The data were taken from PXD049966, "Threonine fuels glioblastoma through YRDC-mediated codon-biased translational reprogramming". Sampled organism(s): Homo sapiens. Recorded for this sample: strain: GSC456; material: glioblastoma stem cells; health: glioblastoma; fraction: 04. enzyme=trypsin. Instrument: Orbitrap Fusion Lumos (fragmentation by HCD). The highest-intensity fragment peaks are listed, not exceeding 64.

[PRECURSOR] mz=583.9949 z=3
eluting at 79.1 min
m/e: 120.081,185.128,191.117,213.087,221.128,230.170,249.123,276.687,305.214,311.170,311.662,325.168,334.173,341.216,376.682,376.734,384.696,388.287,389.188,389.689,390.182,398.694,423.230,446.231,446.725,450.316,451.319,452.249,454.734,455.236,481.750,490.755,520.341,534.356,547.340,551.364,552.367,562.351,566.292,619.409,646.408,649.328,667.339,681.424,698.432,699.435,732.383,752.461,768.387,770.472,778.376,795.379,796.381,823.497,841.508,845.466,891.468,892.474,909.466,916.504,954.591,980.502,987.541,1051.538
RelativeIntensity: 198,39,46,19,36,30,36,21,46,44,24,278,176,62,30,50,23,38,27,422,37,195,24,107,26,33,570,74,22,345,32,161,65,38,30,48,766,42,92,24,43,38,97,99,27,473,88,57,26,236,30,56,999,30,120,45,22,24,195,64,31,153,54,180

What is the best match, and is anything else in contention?
#1 (+304.21)-M(+15.99)NTELAAFTK(+304.21), 99%

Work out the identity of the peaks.
y1 (451.319), y2 (552.367), y2²⁺ (276.687), y3 (699.435), y4 (770.472), y5 (841.508), y6 (954.591), b1 (452.249), b2 (566.292), b3 (667.339), b4 (796.381), b5 (909.466), b6 (980.502), b7 (1051.538), y2-H2O (534.356), y3-H2O (681.424), y3-H2O²⁺ (341.216), y4-H2O (752.461), y4-H2O²⁺ (376.734), y5-H2O (823.497), b3-H2O (649.328), b4-CH4SO (732.383), b4-H2O (778.376), b5-CH4SO (845.466), b6-CH4SO (916.504), b7-CH4SO (987.541), a4 (768.387), LA internal (185.128), FT-CO internal (221.128), FT internal (249.123), F immonium (120.081), whole tag (305.214)